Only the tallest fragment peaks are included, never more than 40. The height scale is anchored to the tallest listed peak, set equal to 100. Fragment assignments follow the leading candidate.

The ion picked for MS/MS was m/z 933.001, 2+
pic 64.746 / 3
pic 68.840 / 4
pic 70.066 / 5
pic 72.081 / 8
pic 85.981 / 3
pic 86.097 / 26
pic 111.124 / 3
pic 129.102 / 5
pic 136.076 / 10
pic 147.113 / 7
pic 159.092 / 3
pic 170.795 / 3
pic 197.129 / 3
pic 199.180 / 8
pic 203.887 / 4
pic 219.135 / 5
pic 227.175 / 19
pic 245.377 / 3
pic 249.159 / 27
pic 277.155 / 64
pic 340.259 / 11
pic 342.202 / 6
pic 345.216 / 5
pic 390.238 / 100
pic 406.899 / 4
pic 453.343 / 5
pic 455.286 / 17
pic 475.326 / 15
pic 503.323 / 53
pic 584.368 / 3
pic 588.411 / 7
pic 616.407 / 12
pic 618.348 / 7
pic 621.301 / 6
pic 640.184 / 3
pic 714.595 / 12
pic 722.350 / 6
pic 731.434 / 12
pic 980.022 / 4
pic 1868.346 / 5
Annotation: 147.113 = y1, 621.301 = y6, 722.350 = y7, 277.155 = b2, 390.238 = b3, 503.323 = b4, 616.407 = b5, 731.434 = b6, 129.102 = y1-18, 249.159 = a2, 475.326 = a4, 588.411 = a5, 199.180 = int IL-28, 227.175 = int IL, 340.259 = int ILL, 342.202 = int LLD, 453.343 = int ILLL, 455.286 = int LLLD, 70.066 = P immonium, 86.097 = L/I immonium, 136.076 = Y immonium
Putative IDs:
1. YILLLDPMLATGGSC[Carbamidomethyl]IK 99%
Mods: carbamidomethylation on C15; Calculated mass: 1863.9838 Da; Intensity explained: 83%; Bonds covered: 8 of 16; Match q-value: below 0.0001; Source protein: uracil phosphoribosyltransferase (CNAG_02337, J9VLZ5); Organism: Cryptococcus neoformans; Neutral mass: 1863.987 Da; Residues whose order the peaks leave open: Y1-I2, P7-A10, G12-I16

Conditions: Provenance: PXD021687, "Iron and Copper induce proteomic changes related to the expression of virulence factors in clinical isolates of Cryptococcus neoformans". Source species: Cryptococcus neoformans VNI. Experimental condition: strain: clinical isolate 2807 (VNI); material: cytoplasmic protein extract of yeast cells; medium: minimal medium. The enzyme used for digestion was trypsin. Measurements were performed with Q Exactive HF as the instrument.